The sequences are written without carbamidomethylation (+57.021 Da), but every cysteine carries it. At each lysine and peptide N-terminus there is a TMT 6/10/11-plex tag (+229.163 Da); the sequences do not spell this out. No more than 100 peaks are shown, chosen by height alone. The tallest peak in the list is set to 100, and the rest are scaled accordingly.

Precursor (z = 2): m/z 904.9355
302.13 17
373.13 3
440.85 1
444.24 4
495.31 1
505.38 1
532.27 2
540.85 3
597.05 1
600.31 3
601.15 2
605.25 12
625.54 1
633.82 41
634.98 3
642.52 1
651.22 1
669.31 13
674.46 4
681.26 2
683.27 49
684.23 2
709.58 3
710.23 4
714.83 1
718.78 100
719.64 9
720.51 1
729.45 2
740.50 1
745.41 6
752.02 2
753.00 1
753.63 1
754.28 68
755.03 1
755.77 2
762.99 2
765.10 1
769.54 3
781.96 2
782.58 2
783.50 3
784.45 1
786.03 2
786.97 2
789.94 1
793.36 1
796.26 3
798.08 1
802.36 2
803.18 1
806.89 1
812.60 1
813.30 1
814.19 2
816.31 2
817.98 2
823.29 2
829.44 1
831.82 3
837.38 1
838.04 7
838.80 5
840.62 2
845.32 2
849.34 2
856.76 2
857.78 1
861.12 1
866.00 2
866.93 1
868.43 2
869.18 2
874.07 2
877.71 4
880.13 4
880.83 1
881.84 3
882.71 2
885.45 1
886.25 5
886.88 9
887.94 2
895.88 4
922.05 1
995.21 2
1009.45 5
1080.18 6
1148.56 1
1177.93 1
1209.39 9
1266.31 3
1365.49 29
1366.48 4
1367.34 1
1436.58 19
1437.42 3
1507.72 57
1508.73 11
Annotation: y3+ (302.13), y4+ (373.13), y5+ (444.24), y7+ (600.31), b5+ (880.13), b6+ (1009.45), b8+ (1209.39), b9+ (1266.31), b9++ (633.82), b10+ (1365.49), b10++ (683.27), b11+ (1436.58), b11++ (718.78), b12+ (1507.72), b12++ (754.28), b3-H2O+ (605.25), prec-H2O++ (895.88), b10+ isotope (1366.48), b11+ isotope (1437.42), b12+ isotope (1508.73)
Possible peptides:
- HQQEQEAEGVAAPAD, 0.99
Molecular formula: C72[13C]4H118N21[15N]O29
Mass error: +1.4 ppm
Bond coverage: 7 of 14
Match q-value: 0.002
From protein: Bcl-2 homologous antagonist/killer (BAK1, Q16611)
Residues: 43-57
Taxon: Homo sapiens
Precursor neutral mass: 1807.856 Da
Order taken from the database: H1-Q5, A7-E8, P13-D15

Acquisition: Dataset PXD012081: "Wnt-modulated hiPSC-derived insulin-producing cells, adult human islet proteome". Species of origin: Homo sapiens. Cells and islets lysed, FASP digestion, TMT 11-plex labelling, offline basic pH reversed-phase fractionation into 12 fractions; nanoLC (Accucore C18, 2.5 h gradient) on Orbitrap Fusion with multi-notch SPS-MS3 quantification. The sample: run type: fraction series; material: hiPSC-derived pancreatic endocrine cells and adult pancreatic islets (mixed in TMT pool); extract: basic pH reversed-phase peptide fraction. Proteins were subjected to digestion with trypsin. The measurements used Orbitrap Fusion as the mass spectrometer and CID for fragmentation. Fragments were measured at unit resolution, so match them within 0.5 m/z.